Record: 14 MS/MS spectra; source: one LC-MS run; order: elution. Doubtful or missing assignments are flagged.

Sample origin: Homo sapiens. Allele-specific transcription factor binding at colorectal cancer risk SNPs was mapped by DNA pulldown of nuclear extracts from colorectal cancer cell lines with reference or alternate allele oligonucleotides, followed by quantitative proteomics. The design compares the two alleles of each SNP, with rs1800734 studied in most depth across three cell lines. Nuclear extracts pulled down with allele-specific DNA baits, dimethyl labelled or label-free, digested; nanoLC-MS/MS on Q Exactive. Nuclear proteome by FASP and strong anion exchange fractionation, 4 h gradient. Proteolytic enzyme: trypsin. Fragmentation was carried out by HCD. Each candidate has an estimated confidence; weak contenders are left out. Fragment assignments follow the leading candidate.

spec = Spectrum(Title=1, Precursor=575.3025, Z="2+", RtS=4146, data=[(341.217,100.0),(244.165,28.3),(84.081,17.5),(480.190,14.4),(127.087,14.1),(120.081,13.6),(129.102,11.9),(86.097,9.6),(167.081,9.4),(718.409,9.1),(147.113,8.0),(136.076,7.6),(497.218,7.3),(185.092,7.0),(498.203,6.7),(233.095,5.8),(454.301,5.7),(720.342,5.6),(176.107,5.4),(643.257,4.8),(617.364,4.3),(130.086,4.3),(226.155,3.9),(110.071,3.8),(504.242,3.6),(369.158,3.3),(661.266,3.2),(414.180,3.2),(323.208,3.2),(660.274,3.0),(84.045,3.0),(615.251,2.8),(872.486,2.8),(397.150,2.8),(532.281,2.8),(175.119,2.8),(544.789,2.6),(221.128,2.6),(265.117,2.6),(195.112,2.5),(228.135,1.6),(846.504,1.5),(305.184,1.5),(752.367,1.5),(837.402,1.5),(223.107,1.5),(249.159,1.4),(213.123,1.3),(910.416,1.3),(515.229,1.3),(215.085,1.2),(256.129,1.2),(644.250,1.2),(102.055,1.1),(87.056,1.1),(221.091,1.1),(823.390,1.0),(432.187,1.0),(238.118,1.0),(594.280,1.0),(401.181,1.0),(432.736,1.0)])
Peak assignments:
y1 +K: 147.11
y2 +P: 244.17
y3 +P: 341.22
y4 +I: 454.30
y5 +Y: 617.36
y6 +T: 718.41
y7 +K: 846.50
b3 +[+43.0058]-EMK: 432.19
y1-18: 129.10
y1-17: 130.09
y2-18: 226.16
y3-18: 323.21
b3-18: 414.18
b4-18: 515.23
internal PP: 195.11
internal TY: 265.12
imm E-18: 84.05
imm K-17: 84.08
imm L/I: 86.10
imm E: 102.06
imm Y: 136.08
Assignment: [+43.0058]-EMKTYIPPK
ID confidence: confident

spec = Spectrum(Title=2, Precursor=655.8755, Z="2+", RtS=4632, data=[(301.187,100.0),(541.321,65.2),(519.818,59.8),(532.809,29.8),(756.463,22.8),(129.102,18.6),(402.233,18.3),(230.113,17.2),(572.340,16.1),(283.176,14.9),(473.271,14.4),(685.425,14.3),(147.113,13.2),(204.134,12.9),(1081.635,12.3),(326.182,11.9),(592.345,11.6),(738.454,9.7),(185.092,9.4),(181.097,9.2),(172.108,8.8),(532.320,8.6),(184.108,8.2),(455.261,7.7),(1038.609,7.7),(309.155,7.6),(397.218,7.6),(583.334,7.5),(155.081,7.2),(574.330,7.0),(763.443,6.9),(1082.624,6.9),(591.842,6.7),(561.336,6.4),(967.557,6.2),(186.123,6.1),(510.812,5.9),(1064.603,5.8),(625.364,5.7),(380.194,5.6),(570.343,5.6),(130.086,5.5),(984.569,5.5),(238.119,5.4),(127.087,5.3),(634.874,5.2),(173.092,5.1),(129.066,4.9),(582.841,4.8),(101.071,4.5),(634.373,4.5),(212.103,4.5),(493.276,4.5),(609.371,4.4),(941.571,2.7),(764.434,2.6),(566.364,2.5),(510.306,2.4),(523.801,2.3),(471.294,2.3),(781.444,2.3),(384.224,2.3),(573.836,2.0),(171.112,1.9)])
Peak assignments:
y1 +K: 147.11
y2 +G: 204.13
y3 +P: 301.19
y4 +T: 402.23
y5 +A: 473.27
y6 +V: 572.34
y7 +L: 685.43
y8 +A: 756.46
y11 +PGK[+43.0058]: 1081.64
y11^2: 541.32
y12^2 +T: 591.84
b2 +GA: 129.07
b3 +T: 230.11
b10^2: 455.26
y1-18: 129.10
y1-17: 130.09
y2-18: 186.12
y3-18: 283.18
y4-18: 384.22
y8-18: 738.45
y10-17: 967.56
y11-17: 1064.60
y11-18^2: 532.32
y11-17^2: 532.81
y12-18^2: 582.84
y12-17^2: 583.33
b3-18: 212.10
b4-18: 309.16
a2: 101.07
internal PG-28: 127.09
internal PG: 155.08
internal VA: 171.11
internal AT: 173.09
internal PGK[+43.0058]: 326.18
internal PGK[+43.0058]A: 397.22
internal PGK[+43.0058]AL: 510.31
internal PGK[+43.0058]ALV: 609.37
Assignment: GATPGK[+43.0058]ALVATPGK
ID confidence: confident

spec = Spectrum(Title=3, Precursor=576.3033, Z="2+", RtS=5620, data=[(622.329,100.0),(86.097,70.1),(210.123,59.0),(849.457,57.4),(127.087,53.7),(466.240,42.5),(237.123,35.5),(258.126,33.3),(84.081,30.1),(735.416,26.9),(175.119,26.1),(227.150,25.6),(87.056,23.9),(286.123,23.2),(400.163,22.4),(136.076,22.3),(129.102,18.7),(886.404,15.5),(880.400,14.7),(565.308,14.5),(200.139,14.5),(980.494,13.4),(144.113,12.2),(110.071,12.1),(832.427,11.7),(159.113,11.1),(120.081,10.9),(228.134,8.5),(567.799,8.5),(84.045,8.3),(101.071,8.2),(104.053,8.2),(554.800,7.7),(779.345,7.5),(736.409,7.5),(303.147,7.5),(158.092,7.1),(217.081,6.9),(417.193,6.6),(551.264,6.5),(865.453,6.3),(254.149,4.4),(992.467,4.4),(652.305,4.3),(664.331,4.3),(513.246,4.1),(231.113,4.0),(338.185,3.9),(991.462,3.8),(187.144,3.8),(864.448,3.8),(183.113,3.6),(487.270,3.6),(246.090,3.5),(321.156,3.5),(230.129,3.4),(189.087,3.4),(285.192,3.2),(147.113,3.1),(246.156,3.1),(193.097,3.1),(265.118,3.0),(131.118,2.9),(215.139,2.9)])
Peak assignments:
y1 +R: 175.12
y2 +Y: 338.19
y4 +GA: 466.24
y5 +V: 565.31
y6 +G: 622.33
y7 +L: 735.42
y8 +N: 849.46
y9 +M: 980.49
b2 +[+43.0058]-KM: 303.15
b3 +N: 417.19
y1-17: 158.09
y2-17: 321.16
y8-17: 832.43
b2-17: 286.12
b3-17: 400.16
b4-17: 513.25
a1: 144.11
internal NL-28: 200.14
internal NL: 228.13
internal MN: 246.09
imm K-17: 84.08
imm L/I: 86.10
imm N: 87.06
imm M: 104.05
imm Y: 136.08
Assignment: [+43.0058]-KMNLGVGAYR
ID confidence: confident

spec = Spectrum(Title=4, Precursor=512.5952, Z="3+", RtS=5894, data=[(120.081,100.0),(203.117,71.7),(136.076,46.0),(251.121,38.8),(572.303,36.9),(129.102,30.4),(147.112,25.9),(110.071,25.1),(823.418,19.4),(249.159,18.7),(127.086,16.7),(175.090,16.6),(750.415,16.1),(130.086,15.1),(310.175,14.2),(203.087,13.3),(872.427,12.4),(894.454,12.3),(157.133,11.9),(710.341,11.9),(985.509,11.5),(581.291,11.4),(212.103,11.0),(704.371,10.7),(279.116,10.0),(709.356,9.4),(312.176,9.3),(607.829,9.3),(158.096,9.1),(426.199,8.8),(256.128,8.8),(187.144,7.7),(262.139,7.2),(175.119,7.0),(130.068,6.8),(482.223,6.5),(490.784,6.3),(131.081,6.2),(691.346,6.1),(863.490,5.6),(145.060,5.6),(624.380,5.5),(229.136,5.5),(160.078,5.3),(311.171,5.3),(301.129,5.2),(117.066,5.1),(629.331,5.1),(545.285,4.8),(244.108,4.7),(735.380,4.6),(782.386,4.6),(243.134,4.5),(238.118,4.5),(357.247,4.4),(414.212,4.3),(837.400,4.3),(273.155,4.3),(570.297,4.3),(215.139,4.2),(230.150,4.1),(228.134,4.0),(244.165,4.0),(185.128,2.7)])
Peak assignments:
y1 +K: 147.11
y2 +D: 262.14
y5 +PNV: 572.30
y6 +H: 709.36
y7 +Y: 872.43
y8 +I: 985.51
y10^2 +TK: 607.83
b6^2: 414.21
y1-18: 129.10
y1-17: 130.09
y6-18: 691.35
internal PNV: 311.17
internal PNVD: 426.20
imm H: 110.07
imm F: 120.08
imm Y: 136.08
Assignment: [+43.0058]-FMTKIYHPNVDK
ID confidence: confident

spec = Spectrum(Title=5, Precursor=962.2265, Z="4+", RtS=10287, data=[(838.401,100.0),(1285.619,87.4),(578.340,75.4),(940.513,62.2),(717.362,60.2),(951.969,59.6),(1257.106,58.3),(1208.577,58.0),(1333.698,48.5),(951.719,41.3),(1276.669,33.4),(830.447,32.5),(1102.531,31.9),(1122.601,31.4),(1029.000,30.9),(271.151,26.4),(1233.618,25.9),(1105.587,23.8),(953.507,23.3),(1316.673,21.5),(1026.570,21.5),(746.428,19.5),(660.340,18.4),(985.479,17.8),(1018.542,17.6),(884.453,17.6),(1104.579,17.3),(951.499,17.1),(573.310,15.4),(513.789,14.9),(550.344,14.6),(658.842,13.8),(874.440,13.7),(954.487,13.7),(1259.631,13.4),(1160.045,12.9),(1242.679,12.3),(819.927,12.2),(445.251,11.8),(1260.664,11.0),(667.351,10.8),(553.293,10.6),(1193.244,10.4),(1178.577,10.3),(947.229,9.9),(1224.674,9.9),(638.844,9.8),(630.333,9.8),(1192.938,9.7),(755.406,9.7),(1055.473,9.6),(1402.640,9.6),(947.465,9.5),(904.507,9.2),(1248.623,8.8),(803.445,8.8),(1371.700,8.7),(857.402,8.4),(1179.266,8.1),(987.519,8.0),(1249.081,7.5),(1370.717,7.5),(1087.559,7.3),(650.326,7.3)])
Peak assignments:
y5: 445.25
y7 +GA: 573.31
y8 +S: 660.34
y9 +G: 717.36
y10 +L: 830.45
y12 +PV: 1026.57
y12^2: 513.79
y14 +PT: 1224.67
y16^2 +RE: 755.41
y17^2 +E: 819.93
y18^2 +E: 884.45
y20^2 +SD: 985.48
y21^2 +S: 1029.00
y22^2 +F: 1102.53
y23^2 +D: 1160.05
y24^2 +P: 1208.58
y25^2 +P: 1257.11
y25^3: 838.40
y26^2 +G: 1285.62
y26^3: 857.40
b2 +NR: 271.15
b5 +PPL: 578.34
b7 +PA: 746.43
b8 +G: 803.45
b9 +T: 904.51
b10 +N: 1018.54
b11 +S: 1105.59
b11^2: 553.29
b12 +K[+43.0058]: 1276.67
b12^2: 638.84
b13 +G: 1333.70
b13^2: 667.35
b11-18: 1087.56
b12-17: 1259.63
b12-17^2: 630.33
b13-17: 1316.67
b13-17^2: 658.84
a5: 550.34
Assignment: NRPPLPAGTNSK[+43.0058]GPPDFSSDEEREPTPVLGSGAAAAGR
ID confidence: confident

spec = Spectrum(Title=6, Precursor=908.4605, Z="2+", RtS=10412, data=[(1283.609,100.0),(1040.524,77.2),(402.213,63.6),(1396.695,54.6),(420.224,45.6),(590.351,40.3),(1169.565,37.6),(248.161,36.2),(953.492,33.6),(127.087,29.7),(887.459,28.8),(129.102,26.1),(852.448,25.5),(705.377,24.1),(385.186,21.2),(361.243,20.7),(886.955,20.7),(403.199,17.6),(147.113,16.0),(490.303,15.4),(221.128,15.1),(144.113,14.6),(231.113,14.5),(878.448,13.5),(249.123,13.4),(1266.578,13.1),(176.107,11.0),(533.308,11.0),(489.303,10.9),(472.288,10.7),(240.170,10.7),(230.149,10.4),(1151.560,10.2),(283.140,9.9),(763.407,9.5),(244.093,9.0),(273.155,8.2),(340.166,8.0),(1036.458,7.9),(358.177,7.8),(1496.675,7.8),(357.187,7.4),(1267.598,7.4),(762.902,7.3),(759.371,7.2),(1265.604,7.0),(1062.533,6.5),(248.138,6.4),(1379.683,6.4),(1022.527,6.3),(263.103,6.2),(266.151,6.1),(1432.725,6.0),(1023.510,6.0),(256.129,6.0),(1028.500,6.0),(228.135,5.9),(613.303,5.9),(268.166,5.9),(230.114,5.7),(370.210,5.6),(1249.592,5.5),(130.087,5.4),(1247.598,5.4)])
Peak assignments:
y1 +K: 147.11
y2 +T: 248.16
y3 +I: 361.24
y4 +Q: 489.30
y5 +T: 590.35
y6 +D: 705.38
y7 +F: 852.45
y8 +T: 953.49
y9 +S: 1040.52
y10 +E: 1169.57
y11 +N: 1283.61
y12 +L: 1396.70
y13^2 +K: 762.90
b3 +[+43.0058]-FTK: 420.22
b4 +L: 533.31
y1-18: 129.10
y1-17: 130.09
y2-18: 230.15
y10-18: 1151.56
y11-18: 1265.60
y11-17: 1266.58
b3-18: 402.21
b3-17: 403.20
b6-17: 759.37
internal TF-28: 221.13
internal LN: 228.14
internal TQ: 230.11
internal TF-18: 231.11
internal NE: 244.09
internal TF: 249.12
internal FD: 263.10
y13^2 13C: 763.41
Assignment: [+43.0058]-FTKLNESTFDTQITK
ID confidence: leaning
Also possible: FTK[+43.0058]LNESTFDTQITK (doubtful)
Localization is not certain.

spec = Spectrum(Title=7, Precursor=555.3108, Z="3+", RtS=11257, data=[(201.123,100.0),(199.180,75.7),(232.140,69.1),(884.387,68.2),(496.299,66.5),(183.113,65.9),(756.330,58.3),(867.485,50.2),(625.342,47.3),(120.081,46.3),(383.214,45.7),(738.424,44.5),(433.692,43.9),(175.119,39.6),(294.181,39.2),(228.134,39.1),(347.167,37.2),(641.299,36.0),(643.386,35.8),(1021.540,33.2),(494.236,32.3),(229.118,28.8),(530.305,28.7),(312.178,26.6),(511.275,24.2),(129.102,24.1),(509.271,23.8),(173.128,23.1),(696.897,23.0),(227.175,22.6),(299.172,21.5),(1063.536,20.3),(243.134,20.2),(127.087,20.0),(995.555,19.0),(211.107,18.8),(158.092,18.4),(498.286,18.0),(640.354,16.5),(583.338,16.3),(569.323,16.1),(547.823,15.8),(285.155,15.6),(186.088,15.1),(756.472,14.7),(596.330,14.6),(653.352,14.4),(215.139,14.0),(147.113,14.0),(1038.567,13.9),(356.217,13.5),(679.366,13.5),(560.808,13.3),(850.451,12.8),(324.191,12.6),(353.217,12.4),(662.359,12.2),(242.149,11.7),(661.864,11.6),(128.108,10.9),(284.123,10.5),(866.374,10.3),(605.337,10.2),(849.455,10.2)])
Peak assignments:
y1 +R: 175.12
y2 +H: 312.18
y3 +A: 383.21
y4 +L: 496.30
y5 +E: 625.34
y6 +L: 738.42
y8 +KE: 995.56
y8^2: 498.29
y9^2 +V: 547.82
y10^2 +A: 583.34
y11^2 +N: 640.35
y12^2 +L: 696.90
y1-17: 158.09
y7-18: 849.46
y7-17: 850.45
internal NAV: 285.16
internal LNA: 299.17
internal LEL: 356.22
Assignment: [+43.0058]-EVLNAVKELELAHR
ID confidence: fairly confident

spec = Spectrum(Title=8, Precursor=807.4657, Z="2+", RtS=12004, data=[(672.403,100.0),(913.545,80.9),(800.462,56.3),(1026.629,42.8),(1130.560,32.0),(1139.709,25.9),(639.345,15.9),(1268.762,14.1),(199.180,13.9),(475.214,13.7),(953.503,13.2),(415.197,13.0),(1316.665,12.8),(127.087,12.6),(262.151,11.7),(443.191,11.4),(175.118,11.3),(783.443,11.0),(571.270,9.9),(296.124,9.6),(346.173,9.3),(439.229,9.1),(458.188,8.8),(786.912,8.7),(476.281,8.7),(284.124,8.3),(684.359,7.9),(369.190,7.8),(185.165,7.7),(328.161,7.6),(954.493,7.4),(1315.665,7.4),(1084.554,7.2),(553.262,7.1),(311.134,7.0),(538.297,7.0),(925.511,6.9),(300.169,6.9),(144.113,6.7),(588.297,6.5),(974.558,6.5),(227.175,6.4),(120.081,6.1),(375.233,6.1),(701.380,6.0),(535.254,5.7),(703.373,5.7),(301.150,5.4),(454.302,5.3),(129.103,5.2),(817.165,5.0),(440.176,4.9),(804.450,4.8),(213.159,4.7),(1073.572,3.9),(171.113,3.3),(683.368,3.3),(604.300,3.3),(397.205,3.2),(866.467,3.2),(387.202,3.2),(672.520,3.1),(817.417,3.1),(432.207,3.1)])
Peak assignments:
y1 +R: 175.12
y2 +S: 262.15
y3 +I: 375.23
y4 +T: 476.28
y6 +PV: 672.40
y7 +Q: 800.46
y8 +L: 913.55
y9 +L: 1026.63
y10 +L: 1139.71
y11 +E: 1268.76
b3 +[+43.0058]-SSK: 346.17
b4 +E: 475.21
b5 +L: 588.30
b6 +L: 701.38
b3-18: 328.16
b4-17: 458.19
b5-17: 571.27
b6-18: 683.37
b6-17: 684.36
internal LL-28: 199.18
internal LL: 227.18
Assignment: [+43.0058]-SSKELLLQPVTISR
ID confidence: confident

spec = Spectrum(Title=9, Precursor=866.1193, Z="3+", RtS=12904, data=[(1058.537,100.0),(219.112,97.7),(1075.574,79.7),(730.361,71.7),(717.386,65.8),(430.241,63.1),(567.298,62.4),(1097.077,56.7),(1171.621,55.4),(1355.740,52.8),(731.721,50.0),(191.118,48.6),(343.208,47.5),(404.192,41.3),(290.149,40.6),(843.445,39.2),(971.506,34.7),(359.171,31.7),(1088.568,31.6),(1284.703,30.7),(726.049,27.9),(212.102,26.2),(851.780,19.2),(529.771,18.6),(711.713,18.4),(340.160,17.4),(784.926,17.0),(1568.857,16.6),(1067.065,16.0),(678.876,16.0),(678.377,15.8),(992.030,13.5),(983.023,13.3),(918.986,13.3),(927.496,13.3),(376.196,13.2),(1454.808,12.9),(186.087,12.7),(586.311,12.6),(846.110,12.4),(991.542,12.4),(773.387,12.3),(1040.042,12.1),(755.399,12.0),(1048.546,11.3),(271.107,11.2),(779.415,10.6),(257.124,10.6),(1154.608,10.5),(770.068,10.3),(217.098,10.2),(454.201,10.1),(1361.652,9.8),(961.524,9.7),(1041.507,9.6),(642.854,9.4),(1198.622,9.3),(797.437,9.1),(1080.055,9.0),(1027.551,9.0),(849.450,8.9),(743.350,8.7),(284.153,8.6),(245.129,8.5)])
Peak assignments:
y3 +PAR: 343.21
y4 +S: 430.24
y5 +H: 567.30
y5^2: 284.15
y6 +Y: 730.36
y7 +L: 843.45
y8 +Q: 971.51
y9 +S: 1058.54
y9^2: 529.77
y10 +L: 1171.62
y10^2: 586.31
y11 +L: 1284.70
y11^2: 642.85
y12 +A: 1355.74
y12^2: 678.38
y13 +V: 1454.81
y14 +N: 1568.86
y14^2: 784.93
y16^2 +NK[+43.0058]: 927.50
y18^2 +NQ: 1048.55
y19^2 +P: 1097.08
b2 +FA: 219.11
b3 +A: 290.15
b4 +N: 404.19
b7 +PNQ: 743.35
y9-17: 1041.51
y16-17^2: 918.99
y17-17^2: 983.02
y18-17^2: 1040.04
y19-17^2: 1088.57
a2: 191.12
a4: 376.20
internal AN: 186.09
internal NP: 212.10
internal AAN: 257.12
internal PNQ: 340.16
internal NPNQ: 454.20
y12^2 13C: 678.88
Assignment: FAANPNQNK[+43.0058]NVALLSQLYHSPAR
ID confidence: confident

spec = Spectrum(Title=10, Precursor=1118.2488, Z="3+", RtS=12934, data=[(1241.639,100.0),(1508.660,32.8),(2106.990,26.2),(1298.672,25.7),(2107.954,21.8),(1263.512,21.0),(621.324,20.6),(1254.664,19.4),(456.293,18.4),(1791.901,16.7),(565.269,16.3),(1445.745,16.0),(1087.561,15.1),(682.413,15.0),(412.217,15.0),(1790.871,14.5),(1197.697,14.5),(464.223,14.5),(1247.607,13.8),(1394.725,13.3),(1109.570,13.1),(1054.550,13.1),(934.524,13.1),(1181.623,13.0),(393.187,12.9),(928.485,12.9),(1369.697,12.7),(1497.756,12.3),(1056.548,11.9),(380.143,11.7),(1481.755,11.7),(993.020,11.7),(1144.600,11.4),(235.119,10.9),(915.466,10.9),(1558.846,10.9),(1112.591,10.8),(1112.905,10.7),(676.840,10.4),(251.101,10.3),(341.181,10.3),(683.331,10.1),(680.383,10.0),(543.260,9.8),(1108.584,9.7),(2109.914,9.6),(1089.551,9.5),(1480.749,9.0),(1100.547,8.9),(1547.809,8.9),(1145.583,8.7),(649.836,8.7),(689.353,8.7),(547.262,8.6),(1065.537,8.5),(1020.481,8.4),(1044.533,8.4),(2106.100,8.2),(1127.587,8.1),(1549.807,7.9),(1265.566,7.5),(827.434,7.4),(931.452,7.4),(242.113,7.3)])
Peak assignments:
y4: 456.29
y6 +SH: 680.38
y9 +PYF: 1087.56
y10 +G: 1144.60
y11 +P: 1241.64
y11^2: 621.32
y12 +Q: 1369.70
y13 +Q: 1497.76
y19: 2106.10
y25^2: 1394.73
b4: 393.19
b5 +A: 464.22
b6 +T: 565.27
b11: 1100.55
b12 +F: 1247.61
b18^2: 928.49
b20^2 +QQ: 1056.55
y12-17^2: 676.84
b6-18: 547.26
internal PH: 235.12
Assignment: ASPHATPSTLHFPTSPIIQQPGPYFSHPAIR
ID confidence: fairly confident

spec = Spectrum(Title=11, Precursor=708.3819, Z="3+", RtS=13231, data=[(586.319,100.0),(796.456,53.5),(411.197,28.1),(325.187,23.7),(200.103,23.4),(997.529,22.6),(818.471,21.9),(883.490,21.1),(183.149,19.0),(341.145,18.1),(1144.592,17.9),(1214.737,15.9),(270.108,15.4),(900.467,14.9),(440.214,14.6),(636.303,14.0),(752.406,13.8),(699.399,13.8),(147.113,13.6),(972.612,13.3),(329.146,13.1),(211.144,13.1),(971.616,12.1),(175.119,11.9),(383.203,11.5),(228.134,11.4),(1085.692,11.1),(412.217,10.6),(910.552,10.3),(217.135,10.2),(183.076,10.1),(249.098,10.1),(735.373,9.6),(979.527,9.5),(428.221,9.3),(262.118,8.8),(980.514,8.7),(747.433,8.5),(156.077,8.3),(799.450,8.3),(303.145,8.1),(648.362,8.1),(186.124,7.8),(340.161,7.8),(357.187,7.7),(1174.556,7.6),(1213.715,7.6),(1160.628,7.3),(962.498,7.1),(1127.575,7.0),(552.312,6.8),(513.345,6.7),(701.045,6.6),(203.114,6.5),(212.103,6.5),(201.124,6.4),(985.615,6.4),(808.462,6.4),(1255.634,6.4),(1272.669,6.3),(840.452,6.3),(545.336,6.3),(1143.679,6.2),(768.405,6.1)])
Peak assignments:
y1 +K: 147.11
y6: 586.32
y7 +L: 699.40
y8 +P: 796.46
y9 +S: 883.49
y10 +N: 997.53
y11 +F: 1144.59
y12 +Q: 1272.67
b4: 357.19
b5 +A: 428.22
b8 +PLN: 752.41
b10 +VQ: 979.53
y10-17: 980.51
y11-17: 1127.58
y12-17: 1255.63
b4-17: 340.16
b5-17: 411.20
b8-17: 735.37
b10-17: 962.50
internal PL-28: 183.15
internal GK: 186.12
internal PL: 211.14
internal LN: 228.13
internal FN: 262.12
internal PGD: 270.11
internal PLN: 325.19
internal PGDA: 341.15
internal NSPL: 412.22
internal PGDAV: 440.21
internal PLNVQ: 552.31
Assignment: [+43.0058]-GAGKAPLNVQFNSPLPGDAVK
ID confidence: confident

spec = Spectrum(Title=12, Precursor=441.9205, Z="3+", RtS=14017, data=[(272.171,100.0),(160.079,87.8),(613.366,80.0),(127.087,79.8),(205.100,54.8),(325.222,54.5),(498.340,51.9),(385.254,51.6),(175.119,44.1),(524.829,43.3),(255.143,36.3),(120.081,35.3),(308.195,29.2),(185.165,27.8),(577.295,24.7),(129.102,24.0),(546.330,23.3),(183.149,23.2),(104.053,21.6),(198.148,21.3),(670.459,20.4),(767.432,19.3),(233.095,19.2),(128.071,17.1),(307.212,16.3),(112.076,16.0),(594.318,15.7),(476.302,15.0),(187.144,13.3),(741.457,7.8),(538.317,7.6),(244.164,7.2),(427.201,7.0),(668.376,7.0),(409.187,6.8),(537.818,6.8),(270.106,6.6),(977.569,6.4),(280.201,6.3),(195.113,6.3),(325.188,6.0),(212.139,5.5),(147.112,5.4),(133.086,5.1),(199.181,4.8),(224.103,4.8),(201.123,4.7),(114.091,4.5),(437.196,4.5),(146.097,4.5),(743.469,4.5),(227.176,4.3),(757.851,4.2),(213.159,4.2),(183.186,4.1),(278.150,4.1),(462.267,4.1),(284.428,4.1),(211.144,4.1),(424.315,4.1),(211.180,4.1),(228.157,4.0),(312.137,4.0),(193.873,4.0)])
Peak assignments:
y1 +R: 175.12
y2 +P: 272.17
y3 +L: 385.25
y4 +L: 498.34
y5 +D: 613.37
y6 +K: 741.46
y8^2 +PI: 476.30
y9^2 +P: 524.83
y2-17: 255.14
internal PPI: 308.20
imm M: 104.05
Assignment: [+43.0058]-MTPPIKDLLPR
ID confidence: confident

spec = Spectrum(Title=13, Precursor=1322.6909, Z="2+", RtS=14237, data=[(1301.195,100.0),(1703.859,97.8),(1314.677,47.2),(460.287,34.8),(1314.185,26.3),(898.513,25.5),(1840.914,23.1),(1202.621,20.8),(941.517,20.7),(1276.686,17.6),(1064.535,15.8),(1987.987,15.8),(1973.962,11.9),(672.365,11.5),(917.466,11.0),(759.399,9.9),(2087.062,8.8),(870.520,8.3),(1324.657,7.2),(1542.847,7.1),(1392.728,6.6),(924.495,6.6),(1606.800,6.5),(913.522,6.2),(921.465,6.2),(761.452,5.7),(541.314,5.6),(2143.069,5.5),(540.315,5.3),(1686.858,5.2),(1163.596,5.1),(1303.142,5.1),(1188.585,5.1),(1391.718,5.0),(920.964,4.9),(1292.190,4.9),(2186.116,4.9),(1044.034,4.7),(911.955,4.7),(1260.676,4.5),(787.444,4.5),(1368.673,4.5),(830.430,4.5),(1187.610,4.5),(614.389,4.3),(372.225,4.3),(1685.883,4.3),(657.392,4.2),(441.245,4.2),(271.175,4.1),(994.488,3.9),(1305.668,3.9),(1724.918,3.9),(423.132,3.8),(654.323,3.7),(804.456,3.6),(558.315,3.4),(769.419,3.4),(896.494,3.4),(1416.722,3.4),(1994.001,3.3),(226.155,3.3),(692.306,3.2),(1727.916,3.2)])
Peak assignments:
y4: 460.29
y6 +PD: 672.37
y7 +S: 759.40
y8 +A: 830.43
y9 +S: 917.47
y10 +F: 1064.54
y11 +V: 1163.60
y12 +L: 1276.69
y13 +D: 1391.72
y15 +SQ: 1606.80
y16 +P: 1703.86
y17 +H: 1840.91
y17^2: 920.96
y18 +F: 1987.99
y18^2: 994.49
y19 +V: 2087.06
y19^2: 1044.03
y20 +V: 2186.12
y22^2 +TS: 1187.61
b2 +[+43.0058]-KV: 271.18
b3 +T: 372.23
b5 +SV: 558.32
b6 +V: 657.39
b7 +F: 804.46
b8 +H: 941.52
b12: 1368.67
b15 +LVF: 1727.92
y16-17: 1686.86
y17-18^2: 911.96
b4-18: 441.25
b5-18: 540.32
b7-17: 787.44
b8-17: 924.50
a8: 913.52
precursor-17^2: 1314.19
y17^2 13C: 921.47
precursor-17^2 13C: 1314.68
y13 13C: 1392.73
Assignment: [+43.0058]-KVTSVVFHPSQDLVFSASPDATIR
ID confidence: confident

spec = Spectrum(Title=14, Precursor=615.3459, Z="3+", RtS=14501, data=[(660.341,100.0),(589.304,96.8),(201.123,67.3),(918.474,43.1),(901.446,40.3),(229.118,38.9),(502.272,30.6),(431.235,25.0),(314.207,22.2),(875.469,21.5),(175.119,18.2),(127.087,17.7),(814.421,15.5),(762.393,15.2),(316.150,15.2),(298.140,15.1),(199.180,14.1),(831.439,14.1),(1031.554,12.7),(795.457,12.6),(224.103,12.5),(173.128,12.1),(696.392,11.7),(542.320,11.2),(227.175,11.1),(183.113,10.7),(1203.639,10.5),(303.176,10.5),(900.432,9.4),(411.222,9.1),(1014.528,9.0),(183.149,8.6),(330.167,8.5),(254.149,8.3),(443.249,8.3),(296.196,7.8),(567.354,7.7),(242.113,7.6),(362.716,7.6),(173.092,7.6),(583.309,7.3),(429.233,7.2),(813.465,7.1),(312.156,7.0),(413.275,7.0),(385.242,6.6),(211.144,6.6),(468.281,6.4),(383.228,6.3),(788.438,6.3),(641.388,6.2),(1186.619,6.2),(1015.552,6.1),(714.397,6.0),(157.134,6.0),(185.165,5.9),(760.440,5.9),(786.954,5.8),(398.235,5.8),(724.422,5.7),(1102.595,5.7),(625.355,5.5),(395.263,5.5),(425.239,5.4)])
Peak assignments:
y1 +R: 175.12
y2 +Q: 303.18
y3 +Q: 431.24
y4 +A: 502.27
y5 +S: 589.30
y6 +A: 660.34
y7 +K[+43.0058]: 831.44
y8 +S: 918.47
y9 +I: 1031.55
y10 +A: 1102.60
y11 +T: 1203.64
b2 +VE: 229.12
b3 +S: 316.15
b4 +L: 429.23
b5 +L: 542.32
b6 +V: 641.39
b8 +TA: 813.47
y7-17: 814.42
y8-17: 901.45
y9-17: 1014.53
y11-17: 1186.62
b3-18: 298.14
b4-18: 411.22
b7-18: 724.42
b8-18: 795.46
a2: 201.12
internal TA: 173.09
internal LL-28: 199.18
internal LL: 227.18
internal SLL-18: 296.20
internal ESL-18: 312.16
internal SLL: 314.21
internal ESL: 330.17
internal LVTA: 385.24
internal SLLV: 413.28
internal ESLL: 443.25
Assignment: VESLLVTAISK[+43.0058]ASAQQR
ID confidence: confident